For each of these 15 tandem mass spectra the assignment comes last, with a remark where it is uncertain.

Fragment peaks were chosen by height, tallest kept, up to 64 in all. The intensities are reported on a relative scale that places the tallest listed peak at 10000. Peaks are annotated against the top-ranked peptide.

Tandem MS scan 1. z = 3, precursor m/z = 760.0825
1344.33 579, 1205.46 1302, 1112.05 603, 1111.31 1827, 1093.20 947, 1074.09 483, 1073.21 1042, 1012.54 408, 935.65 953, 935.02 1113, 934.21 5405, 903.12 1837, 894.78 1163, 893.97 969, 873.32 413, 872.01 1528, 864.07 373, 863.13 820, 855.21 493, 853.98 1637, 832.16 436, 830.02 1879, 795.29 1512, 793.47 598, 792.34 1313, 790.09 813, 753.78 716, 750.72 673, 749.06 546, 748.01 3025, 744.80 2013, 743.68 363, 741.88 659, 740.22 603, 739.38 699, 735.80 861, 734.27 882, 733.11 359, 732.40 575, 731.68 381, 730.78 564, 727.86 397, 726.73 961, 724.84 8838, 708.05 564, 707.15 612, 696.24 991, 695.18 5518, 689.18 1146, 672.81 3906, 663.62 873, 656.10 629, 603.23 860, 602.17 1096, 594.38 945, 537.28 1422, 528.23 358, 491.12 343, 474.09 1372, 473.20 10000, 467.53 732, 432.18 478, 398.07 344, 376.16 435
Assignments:
  376.16 y1
  473.20 y2
  602.17 y3
  689.18 y4
  790.09 y5
  1073.21 y8
  537.28 y8(2+)
  1344.33 y11
  672.81 y11(2+)
  743.68 y13(2+)
  398.07 b2
  695.18 b5
  863.13 b7
  934.21 b8
  1205.46 b11
  744.80 b14(2+)
  795.29 b15(2+)
  903.12 b17(2+)
  663.62 y11-H2O(2+)
  594.38 b11-H2O(2+)
  735.80 b14-H2O(2+)
  830.02 b16-H2O(2+)
  792.34 b6 or y14(2+)
  474.09 y2 iso1
  696.24 b5 iso1
  864.07 b7 iso1
  935.02 b8 iso1
  1074.09 y8 iso1
Best hit: [+229.1629]-PAPTVPAAPSSPDATSEPK[+229.1629] - near certain
Intensity explained: 58% | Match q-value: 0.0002 | Species: Mus musculus

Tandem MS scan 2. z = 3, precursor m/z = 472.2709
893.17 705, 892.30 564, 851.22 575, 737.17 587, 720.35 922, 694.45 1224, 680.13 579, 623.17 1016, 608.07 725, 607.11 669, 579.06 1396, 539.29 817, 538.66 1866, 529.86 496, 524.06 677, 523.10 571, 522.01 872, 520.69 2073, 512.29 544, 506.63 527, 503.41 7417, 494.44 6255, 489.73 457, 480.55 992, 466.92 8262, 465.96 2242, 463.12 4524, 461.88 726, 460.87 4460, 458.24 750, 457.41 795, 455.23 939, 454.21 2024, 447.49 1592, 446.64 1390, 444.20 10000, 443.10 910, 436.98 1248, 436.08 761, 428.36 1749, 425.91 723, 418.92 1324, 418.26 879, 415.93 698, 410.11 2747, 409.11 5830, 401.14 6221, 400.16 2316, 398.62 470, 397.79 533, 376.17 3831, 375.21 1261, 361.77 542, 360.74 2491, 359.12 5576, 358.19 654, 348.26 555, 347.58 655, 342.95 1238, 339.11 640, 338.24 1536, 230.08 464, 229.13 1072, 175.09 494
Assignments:
  175.09 y1
  338.24 y2
  409.11 y3
  694.45 y6
  347.58 y6(2+)
  460.87 y8(2+)
  720.35 b4
  418.26 b5(2+)
  446.64 b6(2+)
  503.41 b7(2+)
  538.66 b8(2+)
  494.44 b2 or b7-H2O(2+)
  465.96 precursor-H2O(3+)
Best hit: [+229.1629]-TYLLDGIAYR selected as M+1 - near certain
Intensity explained: 30% | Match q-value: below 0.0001 | Species: Mus musculus

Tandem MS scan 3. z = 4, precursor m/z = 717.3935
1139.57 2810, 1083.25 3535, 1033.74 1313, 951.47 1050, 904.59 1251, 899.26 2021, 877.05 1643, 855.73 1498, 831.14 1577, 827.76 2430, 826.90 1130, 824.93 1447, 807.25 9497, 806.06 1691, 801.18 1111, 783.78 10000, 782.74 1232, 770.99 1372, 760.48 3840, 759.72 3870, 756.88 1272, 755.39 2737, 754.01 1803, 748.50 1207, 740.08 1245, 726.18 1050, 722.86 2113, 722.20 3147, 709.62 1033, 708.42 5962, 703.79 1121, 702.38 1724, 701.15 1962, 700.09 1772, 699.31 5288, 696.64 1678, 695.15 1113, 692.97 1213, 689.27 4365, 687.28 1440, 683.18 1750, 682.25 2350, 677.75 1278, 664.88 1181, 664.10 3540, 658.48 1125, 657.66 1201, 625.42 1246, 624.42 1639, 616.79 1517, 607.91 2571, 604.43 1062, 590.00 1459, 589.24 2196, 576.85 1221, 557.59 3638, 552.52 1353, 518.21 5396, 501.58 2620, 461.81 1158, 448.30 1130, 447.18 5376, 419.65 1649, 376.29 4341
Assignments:
  376.29 y1
  447.18 y2
  518.21 y3
  589.24 y4
  877.05 y16(2+)
  419.65 b5(2+)
  557.59 b7(2+)
  664.10 b9(2+)
  1033.74 b17(2+)
  1083.25 b18(2+)
  1139.57 b19(2+)
  801.18 b12(2+) or y6
  448.30 y2 iso1
Best hit: [+229.1629]-THC[+57.0215]PIYLVNVSSISAGDVIAAAK[+229.1629] with a sodium ion in place of a proton (+21.982 Da); the site is not settled - very likely
Species: Mus musculus

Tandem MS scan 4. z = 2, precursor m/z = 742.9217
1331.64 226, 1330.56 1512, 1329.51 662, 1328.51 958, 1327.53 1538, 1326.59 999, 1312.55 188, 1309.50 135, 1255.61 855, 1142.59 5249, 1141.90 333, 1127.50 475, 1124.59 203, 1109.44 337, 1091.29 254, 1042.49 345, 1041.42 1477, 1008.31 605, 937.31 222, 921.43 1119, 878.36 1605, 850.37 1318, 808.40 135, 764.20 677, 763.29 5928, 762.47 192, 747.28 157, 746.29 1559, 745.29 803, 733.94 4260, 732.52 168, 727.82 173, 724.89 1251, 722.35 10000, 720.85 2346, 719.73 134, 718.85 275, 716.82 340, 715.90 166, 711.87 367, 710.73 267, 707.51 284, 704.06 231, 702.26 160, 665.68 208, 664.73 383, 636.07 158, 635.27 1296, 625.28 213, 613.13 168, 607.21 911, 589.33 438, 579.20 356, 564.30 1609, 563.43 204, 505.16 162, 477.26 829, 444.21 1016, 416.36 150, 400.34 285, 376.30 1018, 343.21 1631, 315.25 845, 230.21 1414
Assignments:
  376.30 y1
  477.26 y2
  564.30 y3
  635.27 y4
  763.29 y5
  878.36 y6
  1041.42 y7
  1142.59 y8
  343.21 b1
  444.21 b2
  607.21 b3
  722.35 b4
  850.37 b5
  921.43 b6
  1008.31 b7
  1109.44 b8
  745.29 y5-H2O
  746.29 y5-NH3
  1124.59 y8-H2O
  589.33 b3-H2O
  315.25 a1
  579.20 a3
  733.94 precursor-H2O(2+)
  636.07 y4 iso1
  747.28 y5-NH3 iso1
  764.20 y5 iso1
  1042.49 y7 iso1
Best hit: [+229.1629]-ITYDQASTK[+229.1629] - near certain
Intensity explained: 72% | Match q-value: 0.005 | Species: Mus musculus

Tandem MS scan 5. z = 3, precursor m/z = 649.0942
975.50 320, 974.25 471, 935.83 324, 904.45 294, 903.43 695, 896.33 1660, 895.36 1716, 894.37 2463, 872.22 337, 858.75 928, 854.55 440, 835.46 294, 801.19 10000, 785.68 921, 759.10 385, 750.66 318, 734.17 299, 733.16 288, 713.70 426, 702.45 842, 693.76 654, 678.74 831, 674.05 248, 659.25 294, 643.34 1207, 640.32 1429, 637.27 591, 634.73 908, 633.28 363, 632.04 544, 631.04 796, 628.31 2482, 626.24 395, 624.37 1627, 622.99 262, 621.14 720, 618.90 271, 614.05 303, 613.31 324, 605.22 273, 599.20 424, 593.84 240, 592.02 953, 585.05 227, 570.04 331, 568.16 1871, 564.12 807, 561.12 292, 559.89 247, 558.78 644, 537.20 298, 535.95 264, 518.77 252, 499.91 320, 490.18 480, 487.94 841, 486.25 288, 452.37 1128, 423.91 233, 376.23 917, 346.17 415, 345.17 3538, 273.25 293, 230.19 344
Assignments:
  376.23 y1
  452.37 y4(2+)
  487.94 y5(2+)
  593.84 y7(2+)
  750.66 y10(2+)
  801.19 y11(2+)
  345.17 b1
  785.68 b11(2+)
  628.31 b4-H2O
  643.34 precursor-H2O(3+)
Best hit: [+229.1629]-N[+0.9840]TISLLVAGLK[+229.1629]K[+229.1629] - near certain
Intensity explained: 40% | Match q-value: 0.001 | Species: Mus musculus

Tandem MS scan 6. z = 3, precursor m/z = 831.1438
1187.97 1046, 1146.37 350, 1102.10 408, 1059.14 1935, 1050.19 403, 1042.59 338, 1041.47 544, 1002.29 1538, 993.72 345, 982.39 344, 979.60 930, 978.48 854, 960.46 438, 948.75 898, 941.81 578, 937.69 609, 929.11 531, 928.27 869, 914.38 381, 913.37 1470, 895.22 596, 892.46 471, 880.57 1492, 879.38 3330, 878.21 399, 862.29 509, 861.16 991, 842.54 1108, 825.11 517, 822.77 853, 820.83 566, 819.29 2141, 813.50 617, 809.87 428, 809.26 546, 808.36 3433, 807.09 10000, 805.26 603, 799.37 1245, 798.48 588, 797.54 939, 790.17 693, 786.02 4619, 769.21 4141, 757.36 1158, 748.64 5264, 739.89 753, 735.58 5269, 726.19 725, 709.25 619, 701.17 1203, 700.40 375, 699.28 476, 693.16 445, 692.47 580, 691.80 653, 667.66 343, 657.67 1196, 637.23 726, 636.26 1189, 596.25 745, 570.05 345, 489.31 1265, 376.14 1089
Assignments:
  376.14 y1
  489.31 y2
  636.26 y3
  808.36 y5
  879.38 y6
  978.48 y7
  699.28 b4
  913.37 b6
  1041.47 b7
  657.67 b10(2+)
  701.17 b11(2+)
  757.36 b12(2+)
  807.09 b13(2+)
  842.54 b14(2+)
  928.27 b16(2+)
  1002.29 b17(2+)
  960.46 y7-H2O
  691.80 b11-H2O(2+)
  748.64 b12-H2O(2+)
  809.26 y5 iso1
  880.57 y6 iso1
  914.38 b6 iso1
  1042.59 b7 iso1
Best hit: [+229.1629]-NLIETIQTNGSLVAN[+0.9840]GFLK[+229.1629] - very likely
Intensity explained: 50% | Species: Mus musculus

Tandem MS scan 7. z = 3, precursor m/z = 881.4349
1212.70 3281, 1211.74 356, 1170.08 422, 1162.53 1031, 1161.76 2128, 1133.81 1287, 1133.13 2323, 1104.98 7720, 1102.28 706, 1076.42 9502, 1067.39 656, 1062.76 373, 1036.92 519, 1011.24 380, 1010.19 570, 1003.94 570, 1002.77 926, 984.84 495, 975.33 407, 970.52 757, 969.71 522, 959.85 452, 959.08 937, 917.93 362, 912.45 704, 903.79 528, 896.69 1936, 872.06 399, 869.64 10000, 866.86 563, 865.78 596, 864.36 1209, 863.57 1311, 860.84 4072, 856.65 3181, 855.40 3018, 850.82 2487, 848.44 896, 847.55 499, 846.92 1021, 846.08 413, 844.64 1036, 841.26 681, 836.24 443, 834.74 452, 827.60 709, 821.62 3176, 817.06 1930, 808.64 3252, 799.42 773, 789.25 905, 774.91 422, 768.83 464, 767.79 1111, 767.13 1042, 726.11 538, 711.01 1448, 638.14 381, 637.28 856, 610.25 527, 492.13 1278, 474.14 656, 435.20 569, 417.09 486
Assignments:
  435.20 y6
  492.13 y7
  726.11 y9
  975.33 b7
  637.28 b10(2+)
  711.01 b11(2+)
  767.79 b12(2+)
  817.06 b13(2+)
  959.08 b15(2+)
  1002.77 b16(2+)
  1076.42 b17(2+)
  1104.98 b18(2+)
  1133.13 b19(2+)
  1161.76 b20(2+)
  417.09 y6-H2O
  474.14 y7-H2O
  799.42 b5-H2O
Best hit: [+229.1629]-LADQC[+57.0215]TGLQGFLVFHSFGGGTGSG - very likely
Intensity explained: 36% | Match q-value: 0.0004

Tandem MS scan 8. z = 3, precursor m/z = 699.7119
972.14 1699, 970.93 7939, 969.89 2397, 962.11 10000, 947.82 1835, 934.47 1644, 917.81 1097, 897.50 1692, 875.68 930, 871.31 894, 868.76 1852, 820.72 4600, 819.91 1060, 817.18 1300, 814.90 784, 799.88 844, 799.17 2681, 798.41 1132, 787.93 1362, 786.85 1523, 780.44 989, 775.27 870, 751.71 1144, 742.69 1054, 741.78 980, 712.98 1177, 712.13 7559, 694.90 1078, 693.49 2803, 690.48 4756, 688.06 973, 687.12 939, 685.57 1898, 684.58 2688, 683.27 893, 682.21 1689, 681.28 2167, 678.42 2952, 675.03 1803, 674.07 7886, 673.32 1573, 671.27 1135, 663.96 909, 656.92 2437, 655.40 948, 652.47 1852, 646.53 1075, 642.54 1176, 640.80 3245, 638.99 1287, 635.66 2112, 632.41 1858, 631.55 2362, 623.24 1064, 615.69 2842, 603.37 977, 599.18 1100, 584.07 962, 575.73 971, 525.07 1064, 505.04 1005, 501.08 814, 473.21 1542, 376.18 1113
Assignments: -
Best hit: unknown

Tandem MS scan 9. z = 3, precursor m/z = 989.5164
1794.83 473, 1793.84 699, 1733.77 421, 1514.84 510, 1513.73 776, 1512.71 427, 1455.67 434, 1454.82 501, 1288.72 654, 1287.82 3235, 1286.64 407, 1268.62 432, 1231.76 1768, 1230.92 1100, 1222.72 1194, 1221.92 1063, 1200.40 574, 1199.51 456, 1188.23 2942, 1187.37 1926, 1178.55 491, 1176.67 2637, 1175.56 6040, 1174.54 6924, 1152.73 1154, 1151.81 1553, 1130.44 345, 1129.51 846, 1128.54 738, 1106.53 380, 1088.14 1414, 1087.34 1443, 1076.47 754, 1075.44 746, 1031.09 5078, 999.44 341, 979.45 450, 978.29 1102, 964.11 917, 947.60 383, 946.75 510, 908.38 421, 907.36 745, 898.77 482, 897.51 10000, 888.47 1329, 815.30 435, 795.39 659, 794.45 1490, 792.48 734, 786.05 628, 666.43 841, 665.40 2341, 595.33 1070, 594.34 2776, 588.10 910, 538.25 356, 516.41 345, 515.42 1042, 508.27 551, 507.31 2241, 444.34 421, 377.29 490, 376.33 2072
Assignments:
  376.33 y1
  507.31 y2
  594.34 y3
  665.40 y4
  794.45 y5
  1106.53 y8
  1454.82 y11
  946.75 y15(2+)
  444.34 b2
  515.42 b3
  1075.44 b8
  1174.54 b9
  588.10 b9(2+)
  1512.71 b12
  1087.34 b18(2+)
  1151.81 b19(2+)
  1187.37 b20(2+)
  1230.92 b21(2+)
  1221.92 b21-H2O(2+)
  888.47 y14-NH3(2+) or y14-H2O(2+)
  377.29 y1 iso1
  508.27 y2 iso1
  516.41 b3 iso1
  595.33 y3 iso1
  666.43 y4 iso1
  795.39 y5 iso1
  1175.56 b9 iso1
  1455.67 y11 iso1
Best hit: [+229.1629]-LTAPSC[+57.0215]SEVPLQGYQQALEASMK[+229.1629] - near certain
Intensity explained: 48% | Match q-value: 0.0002 | Species: Mus musculus

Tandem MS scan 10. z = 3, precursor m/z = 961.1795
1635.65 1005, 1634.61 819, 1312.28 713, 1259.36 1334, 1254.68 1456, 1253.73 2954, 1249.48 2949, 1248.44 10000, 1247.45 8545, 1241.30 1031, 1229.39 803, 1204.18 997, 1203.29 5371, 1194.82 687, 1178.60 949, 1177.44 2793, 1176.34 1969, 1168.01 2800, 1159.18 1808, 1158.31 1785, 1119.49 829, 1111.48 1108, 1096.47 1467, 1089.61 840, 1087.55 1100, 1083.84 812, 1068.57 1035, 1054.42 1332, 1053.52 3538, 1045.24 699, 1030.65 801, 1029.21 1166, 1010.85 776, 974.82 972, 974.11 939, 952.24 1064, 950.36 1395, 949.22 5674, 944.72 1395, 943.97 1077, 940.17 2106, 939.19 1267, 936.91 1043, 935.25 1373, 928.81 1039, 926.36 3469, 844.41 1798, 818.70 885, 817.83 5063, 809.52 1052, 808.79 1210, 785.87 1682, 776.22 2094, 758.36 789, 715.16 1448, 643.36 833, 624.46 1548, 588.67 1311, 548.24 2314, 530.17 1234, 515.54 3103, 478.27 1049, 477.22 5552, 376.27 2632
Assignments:
  376.27 y1
  477.22 y2
  548.24 y3
  776.22 y5
  939.19 y6
  1634.61 y12
  817.83 y12(2+)
  1083.84 y17(2+)
  715.16 b5
  844.41 b6
  1176.34 b9
  785.87 b13(2+)
  1053.52 b17(2+)
  1111.48 b18(2+)
  1168.01 b19(2+)
  1203.29 b20(2+)
  1253.73 b21(2+)
  530.17 y3-H2O
  643.36 y4-H2O
  758.36 y5-H2O
  1045.24 b17-NH3(2+)
  1194.82 b20-NH3(2+)
  1247.45 b10 or y20(2+)
  478.27 y2 iso1
  1635.65 y12 iso1
Best hit: [+229.1629]-ASDVLENAFAPLLDEQYDLATK[+229.1629] - very likely
Intensity explained: 47% | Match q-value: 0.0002 | Species: Mus musculus

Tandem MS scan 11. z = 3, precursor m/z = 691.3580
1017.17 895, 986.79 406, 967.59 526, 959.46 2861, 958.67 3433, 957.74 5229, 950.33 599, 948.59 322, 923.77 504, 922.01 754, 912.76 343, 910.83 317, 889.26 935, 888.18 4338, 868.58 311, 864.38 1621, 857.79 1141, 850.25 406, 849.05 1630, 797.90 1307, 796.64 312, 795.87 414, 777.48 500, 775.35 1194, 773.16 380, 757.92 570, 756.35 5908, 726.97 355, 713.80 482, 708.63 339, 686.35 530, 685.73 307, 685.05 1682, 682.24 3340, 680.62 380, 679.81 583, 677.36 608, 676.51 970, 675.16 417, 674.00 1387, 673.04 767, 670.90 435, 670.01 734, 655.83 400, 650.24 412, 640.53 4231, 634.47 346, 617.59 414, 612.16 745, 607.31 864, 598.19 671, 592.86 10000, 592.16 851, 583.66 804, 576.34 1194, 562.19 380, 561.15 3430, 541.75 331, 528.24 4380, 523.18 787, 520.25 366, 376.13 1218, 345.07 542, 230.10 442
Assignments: -
Best hit: unassigned

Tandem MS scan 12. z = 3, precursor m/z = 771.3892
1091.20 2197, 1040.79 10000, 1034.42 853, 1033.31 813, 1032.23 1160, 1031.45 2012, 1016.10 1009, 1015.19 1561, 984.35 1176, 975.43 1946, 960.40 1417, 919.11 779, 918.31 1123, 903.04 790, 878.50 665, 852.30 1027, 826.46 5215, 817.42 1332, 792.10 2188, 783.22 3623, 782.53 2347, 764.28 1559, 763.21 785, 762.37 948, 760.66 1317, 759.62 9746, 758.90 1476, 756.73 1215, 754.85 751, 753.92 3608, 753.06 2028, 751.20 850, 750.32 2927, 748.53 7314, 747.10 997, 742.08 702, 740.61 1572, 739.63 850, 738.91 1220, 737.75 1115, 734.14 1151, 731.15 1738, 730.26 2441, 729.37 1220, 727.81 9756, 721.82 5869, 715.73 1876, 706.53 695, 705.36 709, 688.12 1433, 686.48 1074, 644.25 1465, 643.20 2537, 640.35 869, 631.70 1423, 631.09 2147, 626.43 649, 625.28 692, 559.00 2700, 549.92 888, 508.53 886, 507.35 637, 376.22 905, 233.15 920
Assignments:
  233.15 y2
  643.20 y6
  730.26 y7
  817.42 y8
  918.31 y9
  705.36 b4
  852.30 b5
  748.53 b10(2+)
  792.10 b11(2+)
  1040.79 b16(2+)
  1091.20 b17(2+)
  625.28 y6-H2O
  826.46 b12-H2O(2+)
  1031.45 b16-H2O(2+)
Best hit: [+229.1629]-FEQAFYTYDTSSPSILTL - very likely
Intensity explained: 31% | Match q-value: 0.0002 | Species: Mus musculus

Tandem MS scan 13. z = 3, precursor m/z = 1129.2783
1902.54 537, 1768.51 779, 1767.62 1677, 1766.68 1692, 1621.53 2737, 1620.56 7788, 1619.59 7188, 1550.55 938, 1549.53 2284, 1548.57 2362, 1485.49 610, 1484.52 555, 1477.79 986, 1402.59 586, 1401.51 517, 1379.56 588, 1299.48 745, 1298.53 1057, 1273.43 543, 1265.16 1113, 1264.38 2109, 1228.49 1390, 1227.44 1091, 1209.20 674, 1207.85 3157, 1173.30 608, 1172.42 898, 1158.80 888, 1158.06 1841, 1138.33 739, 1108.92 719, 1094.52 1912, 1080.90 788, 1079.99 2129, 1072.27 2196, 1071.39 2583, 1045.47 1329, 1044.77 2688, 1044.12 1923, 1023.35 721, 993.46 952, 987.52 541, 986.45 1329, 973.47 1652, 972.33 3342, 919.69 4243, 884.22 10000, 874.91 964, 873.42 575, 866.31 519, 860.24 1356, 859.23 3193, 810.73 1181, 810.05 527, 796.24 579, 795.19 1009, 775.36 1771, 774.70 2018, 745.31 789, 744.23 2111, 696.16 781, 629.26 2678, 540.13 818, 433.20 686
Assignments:
  433.20 y2
  629.26 y4
  744.23 y5
  859.23 y6
  972.33 y7
  1071.39 y8
  1227.44 y10
  1298.53 y11
  1484.52 y12
  1766.68 y15
  884.22 y15(2+)
  919.69 y16(2+)
  993.46 y17(2+)
  1402.59 y24(2+)
  873.42 b6
  986.45 b7
  1172.42 b9
  1273.43 b10
  1401.51 b11
  1548.57 b12
  774.70 b12(2+)
  1619.59 b13
  1044.77 b17(2+)
  1079.99 b18(2+)
  1108.92 b19(2+)
  1158.06 b20(2+)
  1207.85 b21(2+)
  1264.38 b22(2+)
  1379.56 b24(2+)
  874.91 y15-H2O(2+)
  745.31 y5 iso1
  860.24 y6 iso1
  973.47 y7 iso1
  987.52 b7 iso1
  1072.27 y8 iso1
  1173.30 b9 iso1
  1299.48 y11 iso1
  1485.49 y12 iso1
  1549.53 b12 iso1
  1620.56 b13 iso1
  1767.62 y15 iso1
Best hit: [+229.1629]-PGVVQYLGETQFAPGQWAGVVLDDPVGK[+229.1629] - near certain
Intensity explained: 77% | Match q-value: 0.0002

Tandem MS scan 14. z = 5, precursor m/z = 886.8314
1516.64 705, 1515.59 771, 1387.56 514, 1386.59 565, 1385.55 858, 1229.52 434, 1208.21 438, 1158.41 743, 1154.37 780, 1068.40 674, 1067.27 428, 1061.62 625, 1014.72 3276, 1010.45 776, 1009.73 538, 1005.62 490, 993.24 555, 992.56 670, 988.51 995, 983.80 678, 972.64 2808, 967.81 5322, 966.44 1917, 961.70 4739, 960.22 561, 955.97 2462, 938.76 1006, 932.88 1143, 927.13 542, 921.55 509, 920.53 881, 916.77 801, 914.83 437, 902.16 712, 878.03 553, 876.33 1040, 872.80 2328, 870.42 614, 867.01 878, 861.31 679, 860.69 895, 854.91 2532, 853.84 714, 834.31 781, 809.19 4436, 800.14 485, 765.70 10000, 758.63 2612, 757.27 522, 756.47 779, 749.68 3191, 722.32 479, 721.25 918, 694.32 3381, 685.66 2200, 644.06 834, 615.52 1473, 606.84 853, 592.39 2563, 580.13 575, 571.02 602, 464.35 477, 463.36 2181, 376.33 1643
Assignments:
  376.33 y1
  463.36 y2
  592.39 y3
  721.25 y4
  765.70 y12(2+)
  809.19 y13(2+)
  916.77 y15(2+)
  1158.41 b8
  1229.52 b9
  615.52 b9(2+)
  644.06 b10(2+)
  694.32 b11(2+)
  1515.59 b12
  758.63 b12(2+)
  920.53 b15(2+)
  1005.62 y7-NH3
  464.35 y2 iso1
  722.32 y4 iso1
  1516.64 b12 iso1
Best hit: [+229.1629]-NIQQDNSEAGTQPQVQTDGQQTSQSPPSPELTSEESK[+229.1629] selected as M+1 - very likely
Intensity explained: 40% | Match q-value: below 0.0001 | Species: Mus musculus

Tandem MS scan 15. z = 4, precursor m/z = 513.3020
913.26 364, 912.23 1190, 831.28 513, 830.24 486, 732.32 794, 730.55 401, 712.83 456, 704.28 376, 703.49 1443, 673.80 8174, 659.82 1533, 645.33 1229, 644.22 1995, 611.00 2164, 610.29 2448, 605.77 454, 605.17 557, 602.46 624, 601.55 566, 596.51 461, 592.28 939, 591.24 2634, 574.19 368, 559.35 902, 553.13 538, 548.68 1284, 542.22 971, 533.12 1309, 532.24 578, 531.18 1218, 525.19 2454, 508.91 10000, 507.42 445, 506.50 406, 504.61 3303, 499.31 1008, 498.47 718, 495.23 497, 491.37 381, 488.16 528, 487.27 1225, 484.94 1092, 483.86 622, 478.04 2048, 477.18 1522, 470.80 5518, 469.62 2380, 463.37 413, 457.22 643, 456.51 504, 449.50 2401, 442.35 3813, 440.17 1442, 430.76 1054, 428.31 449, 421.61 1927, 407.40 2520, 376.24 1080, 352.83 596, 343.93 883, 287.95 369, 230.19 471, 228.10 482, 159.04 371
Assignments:
  376.24 y1
  477.18 y2
  591.24 y3
  478.04 y6(2+)
  542.22 y7(2+)
  610.29 y8(2+)
  407.40 y8(3+)
  703.49 y9(2+)
  531.18 b3
  644.22 b4
  830.24 b5
  548.68 b7(2+)
  673.80 b9(2+)
  449.50 b9(3+)
  159.04 imm(W)
  532.24 b3 iso1
  592.28 y3 iso1
Best hit: [+229.1629]-VMALWHQLHINTK[+229.1629] selected as M+1 - near certain
Intensity explained: 35% | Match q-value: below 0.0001 | Species: Mus musculus

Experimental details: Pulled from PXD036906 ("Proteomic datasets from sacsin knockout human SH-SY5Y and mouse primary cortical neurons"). Species: Mus musculus. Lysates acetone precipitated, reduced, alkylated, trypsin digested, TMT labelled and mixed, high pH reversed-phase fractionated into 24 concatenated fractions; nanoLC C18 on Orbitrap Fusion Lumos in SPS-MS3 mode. Protein cleavage by trypsin. MS/MS fragmentation: CID. Expect fragment mass errors of up to 0.5 m/z.